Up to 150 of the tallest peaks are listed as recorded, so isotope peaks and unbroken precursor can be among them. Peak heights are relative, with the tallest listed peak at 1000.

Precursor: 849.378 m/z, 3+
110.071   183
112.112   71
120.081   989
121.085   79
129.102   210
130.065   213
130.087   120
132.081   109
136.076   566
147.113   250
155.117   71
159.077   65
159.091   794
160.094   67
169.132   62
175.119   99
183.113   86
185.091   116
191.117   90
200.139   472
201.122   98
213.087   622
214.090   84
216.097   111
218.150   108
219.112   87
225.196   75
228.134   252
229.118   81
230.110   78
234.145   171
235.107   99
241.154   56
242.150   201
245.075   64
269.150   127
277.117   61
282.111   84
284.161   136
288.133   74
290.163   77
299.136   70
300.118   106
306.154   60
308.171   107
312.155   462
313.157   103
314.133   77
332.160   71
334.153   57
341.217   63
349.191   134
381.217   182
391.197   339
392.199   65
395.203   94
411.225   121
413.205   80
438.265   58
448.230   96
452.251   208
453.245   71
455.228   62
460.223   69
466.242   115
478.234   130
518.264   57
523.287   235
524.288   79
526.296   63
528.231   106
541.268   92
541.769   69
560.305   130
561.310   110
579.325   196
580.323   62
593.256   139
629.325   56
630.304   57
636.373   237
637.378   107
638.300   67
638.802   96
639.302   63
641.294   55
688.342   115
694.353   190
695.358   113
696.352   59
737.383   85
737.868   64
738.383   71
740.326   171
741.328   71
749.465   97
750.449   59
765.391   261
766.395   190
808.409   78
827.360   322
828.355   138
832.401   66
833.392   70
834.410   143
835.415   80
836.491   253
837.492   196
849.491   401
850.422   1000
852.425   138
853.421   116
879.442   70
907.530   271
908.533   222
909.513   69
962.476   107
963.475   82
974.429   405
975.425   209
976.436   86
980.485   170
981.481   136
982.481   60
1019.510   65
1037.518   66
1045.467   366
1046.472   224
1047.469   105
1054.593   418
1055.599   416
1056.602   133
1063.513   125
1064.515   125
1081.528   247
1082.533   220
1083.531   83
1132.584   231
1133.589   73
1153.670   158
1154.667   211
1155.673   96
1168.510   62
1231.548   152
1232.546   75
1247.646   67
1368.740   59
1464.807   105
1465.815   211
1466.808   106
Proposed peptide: NLYYSPDSVEFWAFSFDEMAK
Probability correct: 0.99
Chemical formula: C120H160N24O36S
Calculated mass: 2545.1148 Da
Source protein: Gastric triacylglycerol lipase (LIPF, P07098)
Location: 127-147
Neutral mass: 2545.112 Da
Matched peaks:
120.081 imm(F)
159.091 imm(W)
136.076 imm(Y)
200.139 a2
974.429 y8
1045.467 y9
391.197 b3
827.360 y7
228.134 b2
147.113 y1
1046.472 y9 iso1
129.102 y1-H2O
975.425 y8 iso1
740.326 y6
1231.548 y10
593.256 y5
349.191 y3
478.234 y4
130.087 y1-NH3
218.150 y2
528.231 int PDSVE
300.118 int SPD
1047.469 y9 iso2
201.122 y2-NH3
976.436 y8 iso2
282.111 int SPD-H2O
121.085 imm(F) iso1
1232.546 y10 iso1
332.160 y3-NH3
741.328 y6 iso1
460.223 y4-H2O
160.094 imm(W) iso1
392.199 b3 iso1
1168.510 b10
641.294 b5

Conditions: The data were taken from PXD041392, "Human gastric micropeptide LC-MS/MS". The sample material stems from Homo sapiens. Recorded for this sample: extract: 3-10 kDa ultrafiltration fraction. The proteins were cleaved with trypsin. MS instrument: Orbitrap Fusion Lumos | fragmentation: HCD.